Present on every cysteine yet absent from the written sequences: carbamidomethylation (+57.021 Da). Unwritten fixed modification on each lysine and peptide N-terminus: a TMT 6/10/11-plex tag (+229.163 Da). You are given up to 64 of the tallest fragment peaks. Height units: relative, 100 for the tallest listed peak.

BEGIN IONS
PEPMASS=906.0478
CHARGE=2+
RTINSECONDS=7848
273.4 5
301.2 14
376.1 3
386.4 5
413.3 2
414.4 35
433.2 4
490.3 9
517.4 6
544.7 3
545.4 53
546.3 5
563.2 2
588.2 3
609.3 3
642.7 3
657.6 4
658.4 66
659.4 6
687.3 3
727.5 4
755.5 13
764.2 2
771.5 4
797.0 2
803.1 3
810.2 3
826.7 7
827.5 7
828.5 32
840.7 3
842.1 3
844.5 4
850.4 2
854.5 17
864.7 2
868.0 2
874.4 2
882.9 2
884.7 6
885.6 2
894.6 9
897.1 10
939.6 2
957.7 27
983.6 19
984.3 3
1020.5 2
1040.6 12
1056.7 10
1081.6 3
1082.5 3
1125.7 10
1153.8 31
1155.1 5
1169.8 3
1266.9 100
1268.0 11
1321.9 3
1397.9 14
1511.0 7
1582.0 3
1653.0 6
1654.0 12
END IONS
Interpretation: ALMPLVEGLPAGGK - 0.99
Modifications: only the fixed ones
Molecular formula: C77[13C]8H145N17[15N]2O21S
Theoretical neutral mass: 1810.0792 Da
Error: +1.0 ppm
Bonds covered: 12 of 13
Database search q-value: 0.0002
Assignments:
ion	m/z
y1 +K	376.1
y2 +G	433.2
y3 +G	490.3
y5 +PA	658.4
y6 +L	771.5
y7 +G	828.5
y8 +E	957.7
y9 +V	1056.7
y10 +L	1169.8
y11 +P	1266.9
y12 +M	1397.9
y13 +L	1511.0
b1 +A	301.2
b2 +L	414.4
b3 +M	545.4
b5 +PL	755.5
b6 +V	854.5
b7 +E	983.6
b8 +G	1040.6
b9 +L	1153.8
b11 +PA	1321.9
y8-H2O	939.6
a1	273.4
a2	386.4
a3	517.4
a5	727.5
a6	826.7
a9	1125.7
precursor-H2O++	897.1
b3 isotope	546.3
y5 isotope	659.4
y11 isotope	1268.0

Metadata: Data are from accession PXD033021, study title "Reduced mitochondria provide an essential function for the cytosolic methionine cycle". Origin (species): Paratrimastix pyriformis. Experimental condition: material: cells; tmt channels: differential centrifugation subcellular fractions (LOPIT). enzyme=trypsin. MS2 spectra: CID, acquired on Orbitrap Fusion. Fragments were measured at unit resolution, so match them within 0.5 m/z.